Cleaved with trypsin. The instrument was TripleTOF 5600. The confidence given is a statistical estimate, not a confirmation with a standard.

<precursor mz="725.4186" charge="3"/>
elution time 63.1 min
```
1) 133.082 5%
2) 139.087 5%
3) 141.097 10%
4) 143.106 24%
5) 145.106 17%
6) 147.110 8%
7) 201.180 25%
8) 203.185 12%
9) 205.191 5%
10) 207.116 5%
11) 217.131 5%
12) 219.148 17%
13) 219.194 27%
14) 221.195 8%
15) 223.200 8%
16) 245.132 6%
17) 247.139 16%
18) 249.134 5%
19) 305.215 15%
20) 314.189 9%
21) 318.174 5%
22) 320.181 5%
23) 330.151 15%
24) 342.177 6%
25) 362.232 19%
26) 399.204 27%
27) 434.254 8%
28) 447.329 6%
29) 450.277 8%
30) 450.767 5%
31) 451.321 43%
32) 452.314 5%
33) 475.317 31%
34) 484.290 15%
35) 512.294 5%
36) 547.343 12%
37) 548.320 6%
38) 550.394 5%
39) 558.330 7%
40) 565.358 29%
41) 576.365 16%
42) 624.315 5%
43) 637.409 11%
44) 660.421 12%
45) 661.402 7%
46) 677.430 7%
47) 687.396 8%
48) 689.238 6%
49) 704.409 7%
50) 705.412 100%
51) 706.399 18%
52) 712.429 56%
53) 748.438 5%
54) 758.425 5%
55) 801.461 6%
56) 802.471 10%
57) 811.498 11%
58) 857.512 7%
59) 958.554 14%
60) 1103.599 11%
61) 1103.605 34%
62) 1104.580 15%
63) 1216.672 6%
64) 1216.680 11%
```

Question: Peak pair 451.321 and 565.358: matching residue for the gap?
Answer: Gap of 114.037 observed, consistent with residue mass 114.043 for asparagine (N).

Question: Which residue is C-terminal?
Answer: Lysine, K.

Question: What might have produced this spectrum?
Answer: {"(+304.21)-GITEPPFGIFVFNK(+304.21)": "almost certain"}

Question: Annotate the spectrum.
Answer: 305.215 [tag ion], 362.232 [b1], 399.204 [int. PPFG], 447.329 [a2], 451.321 [y1], 475.317 [b2], 565.358 [y2], 576.365 [b3], 687.396 [b4-H2O], 705.412 [b4], 712.429 [y3], 802.471 [b5], 811.498 [y4], 958.554 [y5], 1103.605 [b8], 1216.680 [b9]